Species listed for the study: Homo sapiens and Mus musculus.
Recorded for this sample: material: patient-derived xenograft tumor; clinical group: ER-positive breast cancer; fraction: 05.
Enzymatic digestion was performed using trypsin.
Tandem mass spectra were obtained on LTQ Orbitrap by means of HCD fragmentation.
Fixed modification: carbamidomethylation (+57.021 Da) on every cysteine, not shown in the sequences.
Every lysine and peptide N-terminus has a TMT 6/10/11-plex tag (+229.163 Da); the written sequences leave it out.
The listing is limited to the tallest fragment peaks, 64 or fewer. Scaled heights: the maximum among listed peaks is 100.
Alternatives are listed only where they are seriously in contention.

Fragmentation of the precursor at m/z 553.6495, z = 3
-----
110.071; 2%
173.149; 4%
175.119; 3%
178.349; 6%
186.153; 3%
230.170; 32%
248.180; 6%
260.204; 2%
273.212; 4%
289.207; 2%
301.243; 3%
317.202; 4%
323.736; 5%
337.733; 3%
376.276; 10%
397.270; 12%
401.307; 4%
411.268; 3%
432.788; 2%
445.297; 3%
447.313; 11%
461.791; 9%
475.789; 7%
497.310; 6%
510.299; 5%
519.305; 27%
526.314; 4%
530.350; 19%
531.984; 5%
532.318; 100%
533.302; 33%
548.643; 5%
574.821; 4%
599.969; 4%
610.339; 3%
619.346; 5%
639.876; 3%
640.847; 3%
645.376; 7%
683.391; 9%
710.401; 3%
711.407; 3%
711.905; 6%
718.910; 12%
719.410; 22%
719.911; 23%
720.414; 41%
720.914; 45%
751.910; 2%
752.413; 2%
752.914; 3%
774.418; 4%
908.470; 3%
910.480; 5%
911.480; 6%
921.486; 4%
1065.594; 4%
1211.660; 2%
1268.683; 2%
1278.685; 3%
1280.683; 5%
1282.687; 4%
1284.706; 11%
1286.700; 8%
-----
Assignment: SKFEDM[Oxidation]AK
Reliability: fairly high
Also possible: SKFDEM[Oxidation]AK (very low)
Chemical formula: C65[13C]12H126N13[15N]3O21S | Monoisotopic mass: 1657.9318 Da | Intensity explained: 40% | Neutral mass: 1657.927 Da
Interpreted peaks (top candidate): 230.170 intact tag | 289.207 a1 | 317.202 b1 | 337.733 b2^2 | 376.276 y1 | 411.268 b3^2 | 447.313 y2 | 475.789 b4^2 | 530.350 y3-CH4SO | 532.318 precursor-CH4SO^3 | 533.302 b5^2 | 645.376 y4-CH4SO | 774.418 y5-CH4SO | 921.486 y6-CH4SO | 1065.594 b5